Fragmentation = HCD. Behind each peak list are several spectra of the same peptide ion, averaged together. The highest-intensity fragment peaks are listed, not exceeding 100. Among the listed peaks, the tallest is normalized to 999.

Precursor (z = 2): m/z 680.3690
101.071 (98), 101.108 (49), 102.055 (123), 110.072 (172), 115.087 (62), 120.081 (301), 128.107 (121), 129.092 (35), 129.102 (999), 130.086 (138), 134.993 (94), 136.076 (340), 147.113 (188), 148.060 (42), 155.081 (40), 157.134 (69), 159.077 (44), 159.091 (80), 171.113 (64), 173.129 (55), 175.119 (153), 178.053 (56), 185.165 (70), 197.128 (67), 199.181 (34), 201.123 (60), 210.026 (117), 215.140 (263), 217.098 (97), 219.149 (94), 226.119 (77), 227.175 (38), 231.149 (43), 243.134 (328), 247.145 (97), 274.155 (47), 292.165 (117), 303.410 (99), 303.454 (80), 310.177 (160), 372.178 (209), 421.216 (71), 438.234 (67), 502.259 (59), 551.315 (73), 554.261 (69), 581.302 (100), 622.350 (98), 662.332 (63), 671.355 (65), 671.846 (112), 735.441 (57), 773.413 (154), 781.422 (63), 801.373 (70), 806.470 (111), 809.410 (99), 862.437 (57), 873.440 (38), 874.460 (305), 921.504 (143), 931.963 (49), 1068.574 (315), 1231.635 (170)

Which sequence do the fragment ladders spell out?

Precursor neutral mass is 1358.723 Da (m/z 680.3690, charge state 2+).

y ions, from the C-terminus, starting at water plus a proton (19.018):
y1 147.113: +128.095 = K
y2 310.177: +163.064 = Y
y3 438.234: +128.057 = Q
y4 551.315: +113.081 = L/I
y5 622.350: +71.035 = A
y6 735.441: +113.091 = L/I
y7 806.470: +71.029 = A
y8 921.504: +115.034 = D
y9 1068.574: +147.070 = F
y10 1231.635: +163.061 = Y
From the last y ion to the intact peptide (MH+): 128.10 = K

b series, read from the N-terminus, beginning at a proton (1.007):
b2 292.165: +291.158 = a gap (could be K + Y, in either order)
b4 554.261: +262.096 = a gap (could be D + F, or M + M, in either order)
b? 809.410: +255.149 = a gap (residues unknown)

The match is the peptide KYFDALALQYK. Its calculated mass is 1358.723 Da. Note that the steps do not separate L from I.

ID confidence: 99%
Annotation:
m/z 129.102: y1-18
m/z 136.076: Imm-Y
m/z 1068.574: y9
m/z 120.081: Imm-F
m/z 147.113: y1
m/z 1231.635: y10
m/z 310.177: y2
m/z 921.504: y8
m/z 130.086: y1-17
m/z 292.165: b2
m/z 671.846: prec-17^2
m/z 806.470: y7
m/z 809.410: b7
m/z 101.071: Imm-Q
m/z 622.350: y5
m/z 551.315: y4
m/z 421.216: b3-18
m/z 554.261: b4
m/z 438.234: y3
m/z 671.355: prec-18^2
m/z 781.422: a7
m/z 735.441: y6
m/z 101.108: a1
m/z 274.155: b2-18